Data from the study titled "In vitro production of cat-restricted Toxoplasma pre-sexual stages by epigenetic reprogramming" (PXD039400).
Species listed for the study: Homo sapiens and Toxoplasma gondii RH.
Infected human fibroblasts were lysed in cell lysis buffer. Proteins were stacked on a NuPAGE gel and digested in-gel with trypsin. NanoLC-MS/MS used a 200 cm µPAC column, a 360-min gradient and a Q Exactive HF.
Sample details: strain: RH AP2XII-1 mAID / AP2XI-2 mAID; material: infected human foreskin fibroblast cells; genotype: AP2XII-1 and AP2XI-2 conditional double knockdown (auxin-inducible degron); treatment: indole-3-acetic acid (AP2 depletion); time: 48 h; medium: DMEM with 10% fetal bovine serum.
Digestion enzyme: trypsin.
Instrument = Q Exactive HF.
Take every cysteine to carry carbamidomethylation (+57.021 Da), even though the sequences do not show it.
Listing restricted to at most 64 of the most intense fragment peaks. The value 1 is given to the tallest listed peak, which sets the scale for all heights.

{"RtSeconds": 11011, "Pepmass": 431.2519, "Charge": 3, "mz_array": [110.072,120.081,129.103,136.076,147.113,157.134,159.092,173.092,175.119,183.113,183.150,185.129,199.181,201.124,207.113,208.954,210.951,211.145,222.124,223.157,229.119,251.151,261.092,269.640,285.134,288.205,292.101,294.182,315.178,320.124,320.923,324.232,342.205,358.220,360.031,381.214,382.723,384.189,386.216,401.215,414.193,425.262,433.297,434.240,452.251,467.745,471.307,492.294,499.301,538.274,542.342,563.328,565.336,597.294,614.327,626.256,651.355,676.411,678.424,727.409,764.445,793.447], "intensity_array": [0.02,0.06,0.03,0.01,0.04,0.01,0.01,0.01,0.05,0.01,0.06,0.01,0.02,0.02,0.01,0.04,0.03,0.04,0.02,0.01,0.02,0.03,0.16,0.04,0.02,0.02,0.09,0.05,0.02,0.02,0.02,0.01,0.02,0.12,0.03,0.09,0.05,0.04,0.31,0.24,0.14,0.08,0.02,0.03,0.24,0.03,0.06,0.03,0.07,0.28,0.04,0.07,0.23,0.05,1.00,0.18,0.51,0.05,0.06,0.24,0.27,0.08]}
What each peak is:
m/z 147.113: y1 +K
m/z 294.182: y2 +F
m/z 381.214: y3 +S
m/z 452.251: y4 +A
m/z 565.336: y5 +L
m/z 678.424: y6 +L
m/z 793.447: y7 +D
m/z 315.178: b3 +RAS
m/z 386.216: b4 +A
m/z 499.301: b5 +I
m/z 614.327: b6 +D
m/z 727.409: b7 +L
m/z 129.103: y1-H2O
m/z 434.240: y4-H2O
m/z 358.220: a4
m/z 471.307: a5
m/z 157.134: internal AI-CO
m/z 185.129: internal AI
m/z 201.124: internal ID-CO
m/z 229.119: internal ID
m/z 342.205: internal IDL
m/z 120.081: Imm-F
Interpretation: RASAIDLLASFK
Est. probability: 0.99
Not ruled out: none in contention
Modified residues: none
Monoisotopic mass: 1290.7296 Da
Intensity explained: 49%
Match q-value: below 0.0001
Measured neutral mass: 1290.734 Da
Stretches of unproven order: R1-S3